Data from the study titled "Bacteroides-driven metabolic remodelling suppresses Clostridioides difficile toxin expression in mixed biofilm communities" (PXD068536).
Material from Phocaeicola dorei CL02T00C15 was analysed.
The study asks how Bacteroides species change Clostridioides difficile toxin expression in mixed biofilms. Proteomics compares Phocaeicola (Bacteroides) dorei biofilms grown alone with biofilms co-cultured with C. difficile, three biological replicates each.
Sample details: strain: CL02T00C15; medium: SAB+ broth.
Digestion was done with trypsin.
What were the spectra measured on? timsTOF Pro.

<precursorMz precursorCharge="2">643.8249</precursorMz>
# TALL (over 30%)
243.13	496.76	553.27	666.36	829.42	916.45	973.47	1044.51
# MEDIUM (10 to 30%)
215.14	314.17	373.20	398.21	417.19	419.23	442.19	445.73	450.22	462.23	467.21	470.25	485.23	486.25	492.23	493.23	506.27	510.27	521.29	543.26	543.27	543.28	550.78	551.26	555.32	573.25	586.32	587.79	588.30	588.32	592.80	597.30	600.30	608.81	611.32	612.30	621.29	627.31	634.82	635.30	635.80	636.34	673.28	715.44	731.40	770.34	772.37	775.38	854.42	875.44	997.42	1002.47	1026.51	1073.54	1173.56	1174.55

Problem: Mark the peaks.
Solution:
y4 553.27
y5 +I 666.36
y6 +Y 829.42
y7 +S 916.45
y8 +G 973.47
y9 +A 1044.51
y10 +E 1173.56
b2 +IE 243.13
b3 +A 314.17
b6 +GSY 621.29
y7-NH3(2+) 450.22
y9-H2O 1026.51
a2 215.14
prec-H2O(2+) 634.82
y10 iso1 1174.55

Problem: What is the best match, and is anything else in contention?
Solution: IEAGSYIYNTR (very strong)

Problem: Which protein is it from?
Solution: Elongation factor G (fusA, A0A076IXG3), residues 339 to 349.

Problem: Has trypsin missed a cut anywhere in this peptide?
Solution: The peptide contains none.

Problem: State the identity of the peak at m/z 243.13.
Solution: m/z 243.13 represents b2, namely the first 2 residues (IE), charge 1+.